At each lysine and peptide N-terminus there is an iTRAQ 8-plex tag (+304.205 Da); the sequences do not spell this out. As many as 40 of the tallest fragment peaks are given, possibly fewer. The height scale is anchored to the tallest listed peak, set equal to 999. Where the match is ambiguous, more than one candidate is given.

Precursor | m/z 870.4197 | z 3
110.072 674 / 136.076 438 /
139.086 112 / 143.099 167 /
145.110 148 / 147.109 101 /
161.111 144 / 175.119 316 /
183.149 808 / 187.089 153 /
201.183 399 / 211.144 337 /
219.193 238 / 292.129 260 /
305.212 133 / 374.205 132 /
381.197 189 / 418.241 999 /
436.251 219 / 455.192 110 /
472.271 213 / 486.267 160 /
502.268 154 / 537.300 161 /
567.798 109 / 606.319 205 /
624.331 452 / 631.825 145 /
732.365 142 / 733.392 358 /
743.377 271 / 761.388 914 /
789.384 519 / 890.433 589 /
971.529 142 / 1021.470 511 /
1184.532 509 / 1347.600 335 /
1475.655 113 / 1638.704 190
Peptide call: MTSHPIYQYYMTGAQDGSVR (0.99)
PTMs: only the fixed ones | Measured neutral mass: 2608.237 Da | Order not shown by the fragments: P5-I6, A14-D16, G17-V19
Peak assignments:
y4+	418.241
b4+	761.388
int. PI-CO	183.149
imm(H)	110.072
y9+	890.433
y8+	789.384
y10+	1021.470
y11+	1184.532
b3+	624.331
imm(Y)	136.076
a4+	733.392
int. PI	211.144
y12+	1347.600
y1+	175.119
b4-H2O+	743.377
int. YQ	292.129
b1+	436.251
b3-H2O+	606.319
y14+	1638.704
b4++	381.197
b2+	537.300
b6++	486.267
int. PIYQ	502.268
b8++	631.825
b6+	971.529
y7+	732.365
cleaved tag	305.212
int. PIY	374.205
y13+	1475.655
int. YQY	455.192
b7++	567.798

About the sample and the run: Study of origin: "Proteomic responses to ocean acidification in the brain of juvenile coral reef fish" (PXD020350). Species sampled: Acanthochromis polyacanthus. Whole brain proteins from AllPrep flow-through, acetone precipitated, urea lysis, trypsin digestion, Sep-Pak desalting, iTRAQ 8-plex labelling of pooled samples, SCX fractionation into 15 fractions, nanoLC-MS/MS on Q Exactive HF, positive mode, top-10 HCD, three technical replicates. Sample conditions: material: whole brain; time: juvenile, 5 weeks old; extract: protein, tryptic peptides, SCX fractionated; mixed channels: control and elevated CO2 (short-term, long-term, inter-generational) for sensitive and tolerant parental phenotypes. Proteins were cut into peptides with trypsin. Instrument for these spectra: Q Exactive HF.